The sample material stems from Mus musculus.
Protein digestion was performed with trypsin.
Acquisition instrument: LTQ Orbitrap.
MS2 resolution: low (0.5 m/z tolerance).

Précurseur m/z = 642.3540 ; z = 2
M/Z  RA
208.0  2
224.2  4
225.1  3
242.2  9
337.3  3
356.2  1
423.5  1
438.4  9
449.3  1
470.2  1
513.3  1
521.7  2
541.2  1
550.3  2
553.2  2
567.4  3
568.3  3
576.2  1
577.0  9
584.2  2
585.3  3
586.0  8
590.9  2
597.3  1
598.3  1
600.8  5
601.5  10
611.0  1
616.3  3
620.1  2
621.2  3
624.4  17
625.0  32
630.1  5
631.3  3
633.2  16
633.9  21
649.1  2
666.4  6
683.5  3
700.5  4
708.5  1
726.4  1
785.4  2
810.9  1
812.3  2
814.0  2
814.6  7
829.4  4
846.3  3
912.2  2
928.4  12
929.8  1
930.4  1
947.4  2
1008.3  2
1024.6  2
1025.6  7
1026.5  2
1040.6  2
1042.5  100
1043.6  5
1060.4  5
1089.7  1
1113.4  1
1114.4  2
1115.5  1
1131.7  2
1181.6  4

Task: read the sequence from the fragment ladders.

Precursor: m/z 642.3540; charge: 2+; neutral mass: 1282.693 Da.

y series (read from the C-terminus; start 19.018, water plus a proton):
y(n) 337.3: +318.3 = residues left unassigned
y(n) 438.4: +101.1 = T
y(n) 601.5: +163.1 = Y
y(n) 700.5: +99.0 = V
y(n) 814.6: +114.1 = N
y(n) 928.4: +113.8 = N
y(n) 1042.5: +114.1 = N
Step from the last y ion to MH+: 241.2 = a mass that would fit K/Q + L/I

b series | from N-terminus | start H+ (1.007):
b2 242.2: +241.2 = a mass that would fit K/Q + L/I
b(n) 584.2: +342.0 = a mass that would fit R + W
b(n) 846.3: +262.1 = a mass that would fit D + F, or D + M(+15.99), or M + M, or V + Y
b(n) 947.4: +101.1 = T
b(n) 1060.4: +113.0 = L/I
What is left from the last b ion to MH+ less water: 205.3 = residues left unassigned

Together the steps give <241.2>NNNVYTL<205.3>, with each open stretch written as its mass. I and L are not distinguished.

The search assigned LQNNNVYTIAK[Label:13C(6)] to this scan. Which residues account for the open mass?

241.2 Da is LQ, whose residues add up to 241.143.
205.3 Da is AK[Label:13C(6)], whose residues add up to 205.152.
Peptide mass: 1282.698 Da (calculated).

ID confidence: confident
Ions assigned:
- y9, 1042.5
- precursor-H2O^2+, 633.2
- y8, 928.4
- y5, 601.5
- y4, 438.4
- b2, 242.2
- y10-H2O^2+, 577.0
- y10^2+, 586.0
- y9-NH3, 1025.6
- y7, 814.6
- b6-NH3, 666.4
- b9, 1060.4
- b7-NH3, 829.4
- y6, 700.5
- b5-NH3, 567.4
- y3, 337.3
- b7, 846.3
- b5, 584.2
- b8, 947.4
- y9-NH3 13C, 1026.5